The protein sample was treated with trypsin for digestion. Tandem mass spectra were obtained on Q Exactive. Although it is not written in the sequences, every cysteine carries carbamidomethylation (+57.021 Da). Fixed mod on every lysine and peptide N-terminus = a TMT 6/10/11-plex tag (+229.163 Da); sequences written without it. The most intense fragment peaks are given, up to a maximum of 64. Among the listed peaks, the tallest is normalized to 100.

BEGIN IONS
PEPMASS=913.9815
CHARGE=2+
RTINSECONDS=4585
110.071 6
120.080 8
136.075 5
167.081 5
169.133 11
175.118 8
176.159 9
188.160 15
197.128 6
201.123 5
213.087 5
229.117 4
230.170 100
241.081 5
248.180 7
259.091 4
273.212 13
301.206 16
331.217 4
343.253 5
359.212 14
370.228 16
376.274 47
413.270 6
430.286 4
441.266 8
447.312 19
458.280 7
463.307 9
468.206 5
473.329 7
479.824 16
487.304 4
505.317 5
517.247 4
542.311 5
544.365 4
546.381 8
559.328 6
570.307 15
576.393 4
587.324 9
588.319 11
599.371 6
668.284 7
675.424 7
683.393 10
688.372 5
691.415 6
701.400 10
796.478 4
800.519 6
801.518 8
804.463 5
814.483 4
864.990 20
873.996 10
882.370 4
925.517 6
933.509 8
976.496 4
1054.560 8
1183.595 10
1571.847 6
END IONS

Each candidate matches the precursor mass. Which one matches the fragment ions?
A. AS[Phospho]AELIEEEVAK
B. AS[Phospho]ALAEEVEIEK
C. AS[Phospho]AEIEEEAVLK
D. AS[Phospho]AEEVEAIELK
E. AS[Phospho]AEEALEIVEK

Answer: A

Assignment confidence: very strong
Assignments:
376.274: y1
447.312: y2
546.381: y3
675.424: y4
804.463: y5
933.509: y6
301.206: b1
468.206: b2
668.284: b4
430.286: y2-17
370.228: b2-98
441.266: b3-98
570.307: b4-98
683.393: b5-98
796.478: b6-98
925.517: b7-98
1054.560: b8-98
1183.595: b9-98
273.212: a1
864.990: precursor-98^2
230.170: cleaved tag